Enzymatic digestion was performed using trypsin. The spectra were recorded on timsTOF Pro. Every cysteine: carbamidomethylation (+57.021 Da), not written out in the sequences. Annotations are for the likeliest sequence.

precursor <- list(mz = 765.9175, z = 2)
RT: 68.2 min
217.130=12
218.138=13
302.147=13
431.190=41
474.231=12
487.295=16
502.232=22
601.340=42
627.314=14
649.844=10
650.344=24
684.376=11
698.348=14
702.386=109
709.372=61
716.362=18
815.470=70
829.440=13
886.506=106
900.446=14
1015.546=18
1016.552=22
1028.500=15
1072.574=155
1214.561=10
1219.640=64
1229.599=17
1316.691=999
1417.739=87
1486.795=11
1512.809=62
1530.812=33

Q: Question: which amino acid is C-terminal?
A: Arginine, written R.

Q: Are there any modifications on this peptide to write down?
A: Negative.

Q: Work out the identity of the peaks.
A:
mz,ion
487.295,y4
601.340,y5
702.386,y6
815.470,y7
886.506,y8
1015.546,y9
1072.574,y10
1219.640,y11
1316.691,y12
1417.739,y13
709.372,y13^2+
716.362,b7
829.440,b8
684.376,y6-H2O
649.844,y12-H2O^2+
627.314,b6-H2O
698.348,b7-H2O
1530.812,parent
302.147,internal PFG
431.190,internal PFGE
1016.552,y9 M+1

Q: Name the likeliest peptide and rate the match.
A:
* LTPFGEALTNQALR 99%

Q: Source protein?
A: Carboxylic ester hydrolase (A0A8C1PP19, Cyprinus carpio), residues 424 to 437; the same sequence is also encoded elsewhere (other genes: 1).

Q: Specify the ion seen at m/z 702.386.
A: m/z 702.386 is assigned as y6, that is, the last 6 residues (TNQALR), charge 1+.

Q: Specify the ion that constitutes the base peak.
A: For m/z 1316.691, the assignment is y12: the last 12 residues (PFGEALTNQALR), charge 1+.